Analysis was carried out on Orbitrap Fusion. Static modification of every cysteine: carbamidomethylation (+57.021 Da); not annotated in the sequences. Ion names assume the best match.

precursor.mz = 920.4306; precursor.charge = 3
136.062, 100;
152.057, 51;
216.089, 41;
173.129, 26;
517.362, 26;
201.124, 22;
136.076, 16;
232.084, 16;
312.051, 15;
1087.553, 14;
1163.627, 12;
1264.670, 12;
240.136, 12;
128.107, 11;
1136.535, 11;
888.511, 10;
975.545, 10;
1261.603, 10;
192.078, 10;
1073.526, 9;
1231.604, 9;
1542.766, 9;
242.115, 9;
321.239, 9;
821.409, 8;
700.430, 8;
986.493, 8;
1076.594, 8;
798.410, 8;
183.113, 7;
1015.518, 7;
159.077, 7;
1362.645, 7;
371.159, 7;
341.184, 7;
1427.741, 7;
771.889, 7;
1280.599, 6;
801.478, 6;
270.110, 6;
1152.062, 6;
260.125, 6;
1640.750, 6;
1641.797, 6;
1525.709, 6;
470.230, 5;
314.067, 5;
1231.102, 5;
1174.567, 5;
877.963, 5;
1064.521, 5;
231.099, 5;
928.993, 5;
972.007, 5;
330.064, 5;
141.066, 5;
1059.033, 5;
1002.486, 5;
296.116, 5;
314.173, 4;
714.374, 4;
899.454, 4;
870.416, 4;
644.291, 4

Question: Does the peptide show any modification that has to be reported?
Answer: Yes, the peptide has phosphorylation on S23, a heavy SILAC label on R26 and a heavy SILAC label on K27.

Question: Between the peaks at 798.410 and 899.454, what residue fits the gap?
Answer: Measured gap 101.044 versus residue mass 101.048: a match to threonine (T).

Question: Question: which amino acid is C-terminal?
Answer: Lysine, written K.

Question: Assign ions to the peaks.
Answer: 321.239 y2 | 517.362 y4 | 798.410 y7 | 899.454 y8 | 986.493 y9 | 1073.526 y10 | 1174.567 y11 | 1261.603 y12 | 1362.645 y13 | 1525.709 y14 | 1640.750 y15 | 870.416 y16++ | 1064.521 y20++ | 1136.535 y22++ | 201.124 b2 | 700.430 y7-H3PO4 | 801.478 y8-H3PO4 | 888.511 y9-H3PO4 | 975.545 y10-H3PO4 | 1076.594 y11-H3PO4 | 1163.627 y12-H3PO4 | 1264.670 y13-H3PO4 | 1427.741 y14-H3PO4 | 714.374 y14-H3PO4++ | 1542.766 y15-H3PO4 | 771.889 y15-H3PO4++ | 1641.797 y16-H3PO4 | 821.409 y16-H3PO4++ | 877.963 y17-H3PO4++ | 972.007 y19-H3PO4++ | 1015.518 y20-H3PO4++ | 1059.033 y21-H3PO4++ | 1087.553 y22-H3PO4++ | 1152.062 y23-H3PO4++ | 1231.102 y25-H3PO4++ | 183.113 b2-H2O | 240.136 b3-H2O | 341.184 b4-H2O | 470.230 b5-H2O | 1002.486 b11-H2O | 173.129 a2 | 141.066 TG-H2O internal | 159.077 TG internal | 231.099 TE internal | 242.115 TGT-H2O internal | 260.125 TGT internal | 136.076 imm Y | 1231.604 y25-H3PO4++ isotope

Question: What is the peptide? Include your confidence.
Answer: VTGTEGSSSTLVDYTSTSSTGGS[Phospho]PVR[Label:13C(6)15N(4)]K[Label:13C(6)15N(2)] [99%]

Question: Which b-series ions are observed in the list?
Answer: b2.

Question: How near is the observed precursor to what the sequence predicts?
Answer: The calculated m/z is 920.4294, so the error is +1.3 ppm.